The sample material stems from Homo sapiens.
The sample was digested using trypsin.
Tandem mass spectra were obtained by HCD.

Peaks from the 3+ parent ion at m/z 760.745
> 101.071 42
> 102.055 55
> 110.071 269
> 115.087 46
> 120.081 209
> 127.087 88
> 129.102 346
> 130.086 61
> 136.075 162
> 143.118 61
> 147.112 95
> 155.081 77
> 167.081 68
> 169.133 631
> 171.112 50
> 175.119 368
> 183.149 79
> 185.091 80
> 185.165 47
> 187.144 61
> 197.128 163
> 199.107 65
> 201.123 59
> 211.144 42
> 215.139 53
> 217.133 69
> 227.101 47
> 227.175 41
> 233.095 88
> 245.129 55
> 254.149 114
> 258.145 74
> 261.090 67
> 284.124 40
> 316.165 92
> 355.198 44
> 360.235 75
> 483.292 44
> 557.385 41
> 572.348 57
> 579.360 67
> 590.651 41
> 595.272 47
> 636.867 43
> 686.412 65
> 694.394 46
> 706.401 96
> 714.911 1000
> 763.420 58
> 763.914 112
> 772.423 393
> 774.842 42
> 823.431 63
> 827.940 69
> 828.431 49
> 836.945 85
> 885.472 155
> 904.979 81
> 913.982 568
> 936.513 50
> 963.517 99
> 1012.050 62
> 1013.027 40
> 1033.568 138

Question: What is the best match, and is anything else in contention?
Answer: SGLPVGPEN[+0.9840]GVELSKEELIRR (confidence 0.99)

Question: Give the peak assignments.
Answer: 714.91 y(12)^2 | 169.13 internal PV-CO | 913.98 y(16)^2 | 772.42 y(13)^2 | 175.12 y(1) | 197.13 internal PV | 885.47 y(15)^2 | 254.15 internal PVG | 763.91 y(13)-NH3^2 | 963.52 y(17)^2 | 706.40 y(12)-NH3^2 | 127.09 internal GP-CO | 836.95 y(14)^2 | 904.98 y(16)-H2O^2 | 183.15 internal LP-CO | 155.08 internal GP | 258.15 b(3) | 827.94 y(14)-H2O^2 | 199.11 internal PE-CO | 1012.05 y(18)^2 | 143.12 internal GL-CO | 201.12 internal LS | 763.42 y(13)-H2O^2 | 572.35 y(9)^2 | 102.06 imm. E | 171.11 internal GL | 828.43 y(14)-NH3^2 | 227.10 internal PE | 595.27 internal PVGPEN[+0.9840] | 355.20 b(4) | 636.87 y(10)^2 | 211.14 internal LP | 227.18 internal LI | 557.39 y(4) | 284.12 internal GPE

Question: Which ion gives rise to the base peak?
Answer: The peak at m/z 714.911 belongs to y(12)^2, i.e. the last 12 residues (GVELSKEELIRR), charge 2+.

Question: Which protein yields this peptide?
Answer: Signal recognition particle receptor subunit alpha (SRPRA, P08240), residues 192 to 212.